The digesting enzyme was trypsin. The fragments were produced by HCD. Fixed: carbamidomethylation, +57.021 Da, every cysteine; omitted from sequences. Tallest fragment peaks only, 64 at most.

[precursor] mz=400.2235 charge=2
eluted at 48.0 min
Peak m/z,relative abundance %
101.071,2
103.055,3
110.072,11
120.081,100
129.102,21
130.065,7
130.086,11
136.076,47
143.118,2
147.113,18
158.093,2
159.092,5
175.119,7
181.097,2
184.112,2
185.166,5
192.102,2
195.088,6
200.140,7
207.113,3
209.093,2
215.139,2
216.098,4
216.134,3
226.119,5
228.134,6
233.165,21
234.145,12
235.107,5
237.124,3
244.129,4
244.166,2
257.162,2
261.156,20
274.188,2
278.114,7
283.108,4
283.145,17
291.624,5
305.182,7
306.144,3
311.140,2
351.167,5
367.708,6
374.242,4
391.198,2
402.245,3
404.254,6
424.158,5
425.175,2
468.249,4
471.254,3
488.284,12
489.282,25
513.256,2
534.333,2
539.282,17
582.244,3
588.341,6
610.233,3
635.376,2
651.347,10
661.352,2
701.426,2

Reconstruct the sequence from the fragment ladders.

The precursor appears at m/z 400.2235 with charge 2+; its neutral mass is 798.432 Da.

Beginning at water plus a proton (19.018), read the y ions from the C-terminus:
y1 147.113: +128.095 = K
y2 234.145: +87.032 = S
y3 305.182: +71.037 = A
y4 468.249: +163.067 = Y
y5 539.282: +71.033 = A
Delta (MH+ - last y): 260.16 = maybe F + L/I; order not shown

So far the sequence reads (260.16 Da)AYASK, with masses in place of the unread parts.

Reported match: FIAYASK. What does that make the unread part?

260.16: FI, 260.152 by calculation
Peptide mass: 798.428 Da (calculated).

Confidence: 98%
Fragment matches:
| m/z | ion |
|---|---|
| 120.081 | imm(F) |
| 136.076 | imm(Y) |
| 233.165 | a2 |
| 129.102 | y1-H2O |
| 261.156 | b2 |
| 147.113 | y1 |
| 539.282 | y5 |
| 234.145 | y2 |
| 130.086 | y1-NH3 |
| 305.182 | y3 |
| 235.107 | int(AY) |
| 468.249 | y4 |
| 216.134 | y2-H2O |
| 207.113 | int(AY-CO) |
| 306.144 | int(AYA) |